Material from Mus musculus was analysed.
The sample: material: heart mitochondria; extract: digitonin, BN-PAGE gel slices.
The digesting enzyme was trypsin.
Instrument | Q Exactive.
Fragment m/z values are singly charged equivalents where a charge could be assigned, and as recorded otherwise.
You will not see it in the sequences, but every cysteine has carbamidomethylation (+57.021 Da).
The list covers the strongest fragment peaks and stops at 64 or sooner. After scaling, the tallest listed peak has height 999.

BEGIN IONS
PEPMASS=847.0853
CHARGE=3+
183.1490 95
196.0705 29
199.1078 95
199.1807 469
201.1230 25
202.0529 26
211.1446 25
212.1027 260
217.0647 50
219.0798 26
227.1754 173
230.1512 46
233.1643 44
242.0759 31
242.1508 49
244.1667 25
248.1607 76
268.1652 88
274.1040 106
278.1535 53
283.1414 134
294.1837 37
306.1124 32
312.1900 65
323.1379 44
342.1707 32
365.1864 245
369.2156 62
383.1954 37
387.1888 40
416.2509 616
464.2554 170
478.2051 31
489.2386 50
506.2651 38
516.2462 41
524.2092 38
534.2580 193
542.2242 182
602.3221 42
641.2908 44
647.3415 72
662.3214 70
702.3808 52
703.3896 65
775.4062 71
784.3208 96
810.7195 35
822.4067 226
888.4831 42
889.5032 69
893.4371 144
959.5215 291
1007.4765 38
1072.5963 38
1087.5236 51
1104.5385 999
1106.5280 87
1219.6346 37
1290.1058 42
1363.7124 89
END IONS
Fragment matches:
278.15	y2
365.19	y3
464.26	y4
383.20	y7(2+)
822.41	y8
893.44	y9
1007.48	y10
1104.54	y11
227.18	b2
647.34	b6
888.48	b9
1072.60	b11
1219.63	b12
1087.52	y11-17
199.18	a2
201.12	internal-IS
212.10	internal-PN
219.08	internal-AM(+15.99)
242.15	internal-IGA
274.10	internal-SGE
283.14	internal-PNA
306.11	internal-AM(+15.99)S
387.19	internal-ISGE
542.22	internal-PNAGSD
Putative IDs: {"LISGEFIGALAM(+15.99)SEPNAGSDVVSMK": 0.98}
Monoisotopic mass: 2538.2346 Da | Share of listed intensity explained: 55% | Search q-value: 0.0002 | Species: Mus musculus | Precursor neutral mass: 2538.234 Da